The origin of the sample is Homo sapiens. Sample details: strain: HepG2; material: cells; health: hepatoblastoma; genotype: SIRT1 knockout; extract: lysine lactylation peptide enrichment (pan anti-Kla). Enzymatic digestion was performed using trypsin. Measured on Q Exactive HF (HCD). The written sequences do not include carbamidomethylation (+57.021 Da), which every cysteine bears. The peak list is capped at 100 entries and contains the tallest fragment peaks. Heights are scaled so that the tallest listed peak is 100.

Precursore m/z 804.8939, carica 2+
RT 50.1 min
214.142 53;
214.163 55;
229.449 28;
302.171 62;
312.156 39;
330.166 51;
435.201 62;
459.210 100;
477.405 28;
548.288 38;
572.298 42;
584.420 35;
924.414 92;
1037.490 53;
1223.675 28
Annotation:
mz,ion
302.17,a2
312.16,b2-H2O
330.17,b2
435.20,y3
459.21,b3
548.29,y4
572.30,b4
924.41,y8
1037.49,y9
Proposed sequence: K[+72.0211]EEILSSSDICQK
Probability correct: 0.90
Modifications: lactylation on K1; Calculated monoisotopic mass: 1607.7713 Da; Error: +1.2 ppm; Bond coverage: 6 of 12; Protein's organism: Homo sapiens; Order not shown by the fragments: K1-E2, S6-D9, C11-K13